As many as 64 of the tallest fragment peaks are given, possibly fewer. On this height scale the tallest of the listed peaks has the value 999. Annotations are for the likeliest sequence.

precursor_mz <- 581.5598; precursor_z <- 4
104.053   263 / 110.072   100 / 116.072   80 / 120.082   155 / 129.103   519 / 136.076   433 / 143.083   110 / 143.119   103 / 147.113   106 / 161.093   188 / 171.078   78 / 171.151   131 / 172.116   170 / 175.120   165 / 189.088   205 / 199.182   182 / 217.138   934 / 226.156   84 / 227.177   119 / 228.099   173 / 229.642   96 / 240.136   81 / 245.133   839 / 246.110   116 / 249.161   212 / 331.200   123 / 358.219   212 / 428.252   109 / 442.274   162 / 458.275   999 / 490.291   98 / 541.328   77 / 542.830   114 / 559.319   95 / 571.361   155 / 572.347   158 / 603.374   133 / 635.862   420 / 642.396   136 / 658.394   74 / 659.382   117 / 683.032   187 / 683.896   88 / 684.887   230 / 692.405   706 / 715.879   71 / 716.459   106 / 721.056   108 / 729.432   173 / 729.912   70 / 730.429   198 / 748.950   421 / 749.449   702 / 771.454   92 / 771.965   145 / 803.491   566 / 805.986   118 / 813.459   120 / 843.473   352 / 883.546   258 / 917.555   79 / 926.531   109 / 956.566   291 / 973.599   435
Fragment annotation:
  175.120 y1
  559.319 y5
  658.394 y6
  883.546 y8
  442.274 y8(2+)
  684.887 y13(2+)
  683.032 y19(3+)
  490.291 y9-NH3(2+)
  249.161 a2
  104.053 immonium M
  110.072 immonium H
  120.082 immonium F
  136.076 immonium Y
Peptide candidates:
1) YIGEHHFAPGSMLPKVEAALR - 0.90
Mods: none; Chemical formula: C106H163N29O28S; Matched intensity: 17%; Bonds covered: 6 of 20; From protein: Carbamate kinase (DEACI_0288, A0A8S0XD03); Observed mass: 2322.210 Da; Residues whose order the peaks leave open: Y1-I2, G3-A8, P9-L13, P14-K15, E17-L20
Probably co-isolated: MLIIGEKLNSAIPSVR (3+), giving b2 245.133, b3 358.219, y4 458.275, y5 571.361, y6 642.396, y7 729.432, y8 843.473

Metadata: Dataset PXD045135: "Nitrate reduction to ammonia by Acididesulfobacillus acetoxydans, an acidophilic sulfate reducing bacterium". The biological source of the sample is Acididesulfobacillus acetoxydans. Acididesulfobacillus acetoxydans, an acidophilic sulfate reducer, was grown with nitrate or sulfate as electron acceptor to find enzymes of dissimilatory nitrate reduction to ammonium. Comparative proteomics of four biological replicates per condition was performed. Sample details: strain: DSM 29876; material: cells; medium: anoxic basal medium with glycerol and yeast extract; time: mid-exponential phase; treatment: nitrate as electron acceptor (20 mM nitrate). Digestion protease: trypsin. Acquisition: HCD on Orbitrap Exploris 480.